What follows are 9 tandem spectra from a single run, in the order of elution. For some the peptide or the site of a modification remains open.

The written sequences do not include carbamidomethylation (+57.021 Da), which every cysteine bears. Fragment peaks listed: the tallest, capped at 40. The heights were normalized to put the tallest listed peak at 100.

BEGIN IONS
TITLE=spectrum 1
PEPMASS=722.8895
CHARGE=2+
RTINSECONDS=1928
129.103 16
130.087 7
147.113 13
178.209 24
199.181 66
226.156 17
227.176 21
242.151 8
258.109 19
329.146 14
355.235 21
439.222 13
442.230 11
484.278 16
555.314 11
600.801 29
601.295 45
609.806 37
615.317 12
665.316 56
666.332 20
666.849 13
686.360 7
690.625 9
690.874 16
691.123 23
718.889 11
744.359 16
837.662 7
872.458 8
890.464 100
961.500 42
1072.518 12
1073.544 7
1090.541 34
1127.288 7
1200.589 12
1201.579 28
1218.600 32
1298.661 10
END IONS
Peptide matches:
  LIQEAPKPEYEK	0.99
Modifications: none
Measured neutral mass: 1443.764 Da
Assignments:
y7: 890.464
a2: 199.181
y5: 665.316
y10-NH3^2+: 601.295
y8: 961.500
y10^2+: 609.806
y9: 1090.541
y10: 1218.600
y10-H2O^2+: 600.801
y10-NH3: 1201.579
b3: 355.235
b2: 227.176
internal QE: 258.109
internal PK: 226.156
internal PKPEYE: 744.359
y1-H2O: 129.103
b4: 484.278
internal QEA: 329.146
y3: 439.222
y1: 147.113
y10-H2O: 1200.589
internal PKPEY: 615.317
b5: 555.314
internal IQEA: 442.230
b11: 1298.661
internal IQ: 242.151
y7-H2O: 872.458
y1-NH3: 130.087

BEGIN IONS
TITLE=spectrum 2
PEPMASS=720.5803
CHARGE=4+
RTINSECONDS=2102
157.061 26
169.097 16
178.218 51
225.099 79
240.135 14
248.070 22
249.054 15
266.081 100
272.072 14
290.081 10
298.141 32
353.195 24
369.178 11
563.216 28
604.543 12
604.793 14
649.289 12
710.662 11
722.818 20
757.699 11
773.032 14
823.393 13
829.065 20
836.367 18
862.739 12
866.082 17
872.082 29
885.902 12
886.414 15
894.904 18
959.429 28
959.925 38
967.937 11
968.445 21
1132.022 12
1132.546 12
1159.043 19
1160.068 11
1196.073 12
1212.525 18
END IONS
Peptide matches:
  SHKSYSCQVTHEGSTVEKTVAPAECS	0.90
Modifications: only the fixed ones
Measured neutral mass: 2878.292 Da
Assignments:
y2: 266.081
b2: 225.099
b17^2+ 13C: 959.925
internal PAE: 298.141
b24^3+: 872.082
b17^2+: 959.429
y5: 563.216
b3: 353.195
y2-H2O: 248.070
b23^3+: 829.065
b12^2+: 722.818
b21^2+: 1159.043
b15-H2O^2+: 836.367
b16^2+: 894.904
internal AP: 169.097
internal EC-H2O: 272.072
b21^3+: 773.032
internal APA: 240.135
b11-H2O^2+: 649.289
b16-H2O^2+: 885.902
internal APAE: 369.178
internal EC: 290.081

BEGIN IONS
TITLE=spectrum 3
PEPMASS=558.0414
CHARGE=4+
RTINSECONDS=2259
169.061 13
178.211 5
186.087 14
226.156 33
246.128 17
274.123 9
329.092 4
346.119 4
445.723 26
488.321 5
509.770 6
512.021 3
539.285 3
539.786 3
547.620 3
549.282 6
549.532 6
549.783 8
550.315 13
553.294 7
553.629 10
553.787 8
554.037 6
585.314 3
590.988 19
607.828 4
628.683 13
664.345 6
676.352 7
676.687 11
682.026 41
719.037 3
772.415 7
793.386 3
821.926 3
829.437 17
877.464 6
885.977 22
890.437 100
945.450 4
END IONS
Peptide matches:
  GQCIINSNKDDRPKDLSLR	0.90
Modifications: only the fixed ones
Measured neutral mass: 2228.136 Da
Assignments:
y17^3+: 682.026
internal PK: 226.156
y15^2+: 885.977
y15^3+: 590.988
y14^2+: 829.437
internal CI-CO: 246.128
b2: 186.087
y9^2+: 550.315
y16^3+: 628.683
b2-NH3: 169.061
y14^3+ 13C: 553.629
internal CI: 274.123
precursor-NH3^4+: 553.787
y14^3+: 553.294
y13^2+: 772.415
precursor-NH3^4+ 13C: 554.037
y15-NH3^2+: 877.464
y4: 488.321
y10^2+: 607.828
b3: 346.119
b3-NH3: 329.092

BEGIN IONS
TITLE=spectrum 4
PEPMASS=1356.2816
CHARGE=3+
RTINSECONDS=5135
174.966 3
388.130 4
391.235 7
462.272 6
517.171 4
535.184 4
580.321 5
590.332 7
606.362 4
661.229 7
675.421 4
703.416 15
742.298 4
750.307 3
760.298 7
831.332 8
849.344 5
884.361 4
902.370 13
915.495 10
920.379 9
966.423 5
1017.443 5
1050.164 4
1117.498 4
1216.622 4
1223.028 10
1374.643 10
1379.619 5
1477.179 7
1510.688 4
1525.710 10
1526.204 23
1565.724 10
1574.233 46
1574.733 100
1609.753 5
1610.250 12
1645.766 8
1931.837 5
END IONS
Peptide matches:
  CSGTEGSVAAPPPVAQLPDAETPSEEDCMFGNGKGYRGK	0.60
Measured neutral mass: 4065.823 Da
Assignments:
y29^2+ 13C: 1574.733
y29^2+: 1574.233
y28^2+ 13C: 1526.204
b10-H2O: 902.370
y30^2+ 13C: 1610.250
y29-NH3^2+: 1565.724
y12: 1374.643
y22^2+: 1223.028
y28^2+: 1525.710
b10: 920.379
b9-H2O: 831.332
b7-H2O: 661.229
internal PPPV: 391.235
internal PPPVAQ: 590.332
b8-H2O: 760.298
y27^2+: 1477.179
internal PPPVA: 462.272
y17: 1931.837
y5: 580.321
b9: 849.344
y30^2+: 1609.753
y17^2+: 966.423
b5-H2O: 517.171
b5: 535.184
internal PPVAQL: 606.362
b4-H2O: 388.130

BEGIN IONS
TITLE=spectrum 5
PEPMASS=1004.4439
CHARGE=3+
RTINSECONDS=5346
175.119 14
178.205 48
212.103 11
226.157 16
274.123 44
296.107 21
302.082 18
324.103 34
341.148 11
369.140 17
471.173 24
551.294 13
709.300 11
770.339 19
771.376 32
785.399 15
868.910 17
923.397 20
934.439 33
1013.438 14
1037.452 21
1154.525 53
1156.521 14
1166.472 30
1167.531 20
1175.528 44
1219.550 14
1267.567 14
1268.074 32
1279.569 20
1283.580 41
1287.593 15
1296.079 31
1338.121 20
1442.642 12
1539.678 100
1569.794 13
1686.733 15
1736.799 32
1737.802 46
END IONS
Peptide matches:
  LCM[+15.9949]GPSPNLCEPNNKEGYYGYTGAFR	0.90
Modifications: oxidation on M3
Measured neutral mass: 3010.310 Da
Assignments:
y10: 1154.525
y15 13C: 1737.802
y20^2+: 1175.528
b2: 274.123
y11: 1283.580
y8: 934.439
y7: 771.376
y15: 1736.799
y22^2+ 13C: 1268.074
y23^2+: 1296.079
y15^2+: 868.910
y17^2+: 1013.438
y22^2+: 1267.567
y1: 175.119
y5: 551.294

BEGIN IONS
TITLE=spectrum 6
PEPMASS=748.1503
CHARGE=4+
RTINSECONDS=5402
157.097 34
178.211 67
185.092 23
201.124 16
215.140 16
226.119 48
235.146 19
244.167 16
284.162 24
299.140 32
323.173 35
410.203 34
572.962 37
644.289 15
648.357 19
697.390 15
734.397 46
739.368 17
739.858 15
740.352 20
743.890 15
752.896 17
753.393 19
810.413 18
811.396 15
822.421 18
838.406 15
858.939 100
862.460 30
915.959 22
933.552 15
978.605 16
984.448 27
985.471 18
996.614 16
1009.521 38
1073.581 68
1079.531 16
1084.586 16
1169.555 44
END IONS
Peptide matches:
  ELIKAIQLSYNPDESSKPNTIDTATLK	0.90
Modifications: none
Measured neutral mass: 2988.572 Da
Assignments:
y16^2+: 858.939
y10: 1073.581
b13-H2O^2+: 734.397
y16^3+: 572.962
y17^2+: 915.959
y6: 648.357
y14^2+ 13C: 753.393
y15^2+: 810.413
y14^2+: 752.896
a2: 215.140
b9: 996.614
b9-H2O: 978.605
internal PDESSK: 644.289
precursor-NH3^4+: 743.890

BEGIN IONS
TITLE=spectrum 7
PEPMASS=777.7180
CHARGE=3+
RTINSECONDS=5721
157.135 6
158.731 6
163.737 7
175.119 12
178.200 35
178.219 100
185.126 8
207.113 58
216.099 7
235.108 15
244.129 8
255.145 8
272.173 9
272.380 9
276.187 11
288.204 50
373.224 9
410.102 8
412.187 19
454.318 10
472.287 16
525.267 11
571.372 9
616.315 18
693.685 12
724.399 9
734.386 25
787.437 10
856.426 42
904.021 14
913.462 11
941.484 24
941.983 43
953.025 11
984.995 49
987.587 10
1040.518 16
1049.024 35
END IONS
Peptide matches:
  SFQSGLFTAARQSTDAYPDLR	0.90
Modifications: none
Measured neutral mass: 2330.132 Da
Assignments:
a2: 207.113
y2: 288.204
y18^2+: 984.995
y17^2+ 13C: 941.983
y15^2+: 856.426
y19^2+: 1049.024
y6: 734.386
y17^2+: 941.484
y19-NH3^2+: 1040.518
b2: 235.108
y1: 175.119
internal TAA: 244.129
internal QS: 216.099

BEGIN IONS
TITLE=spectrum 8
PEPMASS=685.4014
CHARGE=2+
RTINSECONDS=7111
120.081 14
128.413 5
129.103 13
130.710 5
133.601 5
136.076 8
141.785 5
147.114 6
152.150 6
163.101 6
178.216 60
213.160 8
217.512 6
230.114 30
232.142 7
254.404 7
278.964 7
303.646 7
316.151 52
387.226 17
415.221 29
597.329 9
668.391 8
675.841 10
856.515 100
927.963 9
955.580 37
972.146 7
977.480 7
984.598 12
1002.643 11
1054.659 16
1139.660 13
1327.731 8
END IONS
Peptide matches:
  SDLVVPSELAVLK	0.90
Modifications: none
Measured neutral mass: 1368.788 Da
Assignments:
y8: 856.515
b3: 316.151
y9: 955.580
b4: 415.221
a4: 387.226
y10: 1054.659
y1-H2O: 129.103
internal PSELAV: 597.329
internal LV: 213.160
y1: 147.114

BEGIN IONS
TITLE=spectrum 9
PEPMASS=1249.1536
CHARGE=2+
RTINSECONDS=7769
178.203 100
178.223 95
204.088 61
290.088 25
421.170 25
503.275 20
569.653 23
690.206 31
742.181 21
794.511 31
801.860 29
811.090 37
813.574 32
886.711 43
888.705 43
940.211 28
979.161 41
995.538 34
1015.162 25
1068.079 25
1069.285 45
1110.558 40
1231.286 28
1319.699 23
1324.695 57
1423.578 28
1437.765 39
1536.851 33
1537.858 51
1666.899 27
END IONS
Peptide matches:
  SFEGLGQLEVLTLDHNQLQEVK	0.90
Modifications: none
Measured neutral mass: 2496.293 Da
Assignments:
y11: 1324.695
y13 13C: 1537.858
y9: 1110.558
y12: 1437.765
y8: 995.538
y13: 1536.851
b4: 421.170
y4: 503.275

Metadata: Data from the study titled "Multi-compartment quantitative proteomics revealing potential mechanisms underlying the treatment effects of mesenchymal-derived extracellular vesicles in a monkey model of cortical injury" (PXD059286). The sample comes from Macaca mulatta. High Select depletion of abundant plasma proteins, detergent-cocktail extraction, precipitation and on-pellet trypsin digestion (SEPOD); nano-LC on 65 cm CSH C18 column, 180 min gradient, Orbitrap Fusion Lumos DDA, 240k MS1, HCD MS2 in Orbitrap. Sample details: material: depleted plasma; health: cortical injury of primary motor cortex; time: 14 days after injury (before second infusion). Peptides were produced with trypsin as the protease. For these measurements the instrument was Orbitrap Fusion Lumos and fragmentation was done by HCD.